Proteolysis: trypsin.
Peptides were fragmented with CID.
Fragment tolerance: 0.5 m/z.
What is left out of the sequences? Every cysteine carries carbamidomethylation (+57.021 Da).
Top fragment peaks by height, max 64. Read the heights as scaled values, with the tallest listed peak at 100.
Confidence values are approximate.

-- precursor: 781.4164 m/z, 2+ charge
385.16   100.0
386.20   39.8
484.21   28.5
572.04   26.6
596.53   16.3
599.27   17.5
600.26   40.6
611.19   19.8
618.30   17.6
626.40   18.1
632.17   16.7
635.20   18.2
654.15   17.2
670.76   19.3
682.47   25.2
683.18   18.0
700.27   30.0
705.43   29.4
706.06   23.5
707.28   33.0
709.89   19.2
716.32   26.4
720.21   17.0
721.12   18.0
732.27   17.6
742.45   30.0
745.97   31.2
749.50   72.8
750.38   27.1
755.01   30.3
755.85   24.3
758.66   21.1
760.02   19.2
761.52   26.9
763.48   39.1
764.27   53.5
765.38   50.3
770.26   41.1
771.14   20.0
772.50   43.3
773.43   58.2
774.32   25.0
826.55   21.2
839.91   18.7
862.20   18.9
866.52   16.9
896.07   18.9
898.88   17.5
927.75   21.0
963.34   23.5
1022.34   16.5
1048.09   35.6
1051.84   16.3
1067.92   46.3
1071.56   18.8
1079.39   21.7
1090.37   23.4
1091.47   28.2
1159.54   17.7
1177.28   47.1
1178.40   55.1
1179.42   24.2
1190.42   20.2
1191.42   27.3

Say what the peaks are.
y3 at 385.16, precursor-H2O++ at 772.50, b7 at 600.26, y6 at 700.27, y4 at 484.21, y11 at 1191.42, b10 at 963.34, y10 at 1090.37, b9 at 862.20, b12-H2O at 1159.54, y5 at 599.27

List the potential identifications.
GSIITGADFTDVPLR (98%)

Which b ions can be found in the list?
b7, b9 and b10.